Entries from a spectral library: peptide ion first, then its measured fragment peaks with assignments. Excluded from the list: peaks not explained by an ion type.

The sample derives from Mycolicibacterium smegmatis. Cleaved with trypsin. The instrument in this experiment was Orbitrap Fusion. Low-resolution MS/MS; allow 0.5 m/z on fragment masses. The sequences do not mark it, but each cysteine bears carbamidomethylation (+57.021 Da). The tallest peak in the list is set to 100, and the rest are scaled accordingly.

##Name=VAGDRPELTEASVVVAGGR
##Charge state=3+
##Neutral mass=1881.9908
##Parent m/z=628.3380
MZ  I  ion
143.08  28  a2
157.13  16  y1-H2O
171.18  30  b2
172.10  37  b4 2+
175.11  32  y1
214.08  14  y2-H2O
289.25  35  y3
343.13  16  b4
360.18  56  y4
361.15  13  y4 isotope
459.27  62  y5
460.23  26  y5 isotope
558.36  100  y6
559.32  29  y6 isotope
605.00  37  b12-H2O 2+
613.97  19  b12 2+
657.39  27  y7
744.36  37  y8
857.23  34  y17 2+
939.54  13  b9
1068.59  16  b10
//
Certainty: 0.99